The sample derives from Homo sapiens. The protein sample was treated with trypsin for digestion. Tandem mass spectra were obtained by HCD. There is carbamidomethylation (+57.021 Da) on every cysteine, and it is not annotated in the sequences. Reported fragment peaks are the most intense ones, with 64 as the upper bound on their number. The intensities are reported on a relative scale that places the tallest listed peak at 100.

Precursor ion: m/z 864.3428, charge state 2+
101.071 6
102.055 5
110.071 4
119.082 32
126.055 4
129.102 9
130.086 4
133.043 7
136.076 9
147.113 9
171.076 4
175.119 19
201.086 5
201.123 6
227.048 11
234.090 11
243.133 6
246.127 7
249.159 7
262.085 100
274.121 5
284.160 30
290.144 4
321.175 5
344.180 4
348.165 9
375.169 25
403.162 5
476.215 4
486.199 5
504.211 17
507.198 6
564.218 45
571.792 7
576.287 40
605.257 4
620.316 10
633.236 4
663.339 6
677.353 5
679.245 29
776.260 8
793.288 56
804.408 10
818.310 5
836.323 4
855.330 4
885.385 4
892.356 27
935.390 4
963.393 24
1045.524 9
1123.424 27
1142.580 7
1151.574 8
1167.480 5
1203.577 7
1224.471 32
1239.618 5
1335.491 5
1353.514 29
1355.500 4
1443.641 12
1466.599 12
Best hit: TCIETCAVNN(deam)GGCDR
Posterior probability: 0.99
Mods: deamidation on N10 | Calculated monoisotopic mass: 1726.6709 Da | Error: +0.1 ppm | Intensity explained: 65% | Protein: Signal peptide, CUB and EGF-like domain-containing protein 1 (SCUBE1, Q8IWY4) | Protein positions: 240-254 | Species: Homo sapiens
What each peak is: 175.12 -> y1 | 290.14 -> y2 | 507.20 -> y4 | 564.22 -> y5 | 679.25 -> y6 | 793.29 -> y7 | 892.36 -> y8 | 963.39 -> y9 | 1123.42 -> y10 | 1224.47 -> y11 | 1353.51 -> y12 | 1466.60 -> y13 | 262.09 -> b2 | 375.17 -> b3 | 504.21 -> b4 | 605.26 -> b5 | 836.32 -> b7 | 935.39 -> b8 | 776.26 -> y7-NH3 | 1335.49 -> y12-H2O | 486.20 -> b4-H2O | 818.31 -> b7-H2O | 234.09 -> a2 | 476.22 -> a4 | 855.33 -> precursor-H2O²⁺ | 243.13 -> int(IE) | 246.13 -> int(CI-CO) | 274.12 -> int(CI) | 344.18 -> int(IET) | 403.16 -> int(CIE) | 102.06 -> immonium E | 133.04 -> immonium C(cam)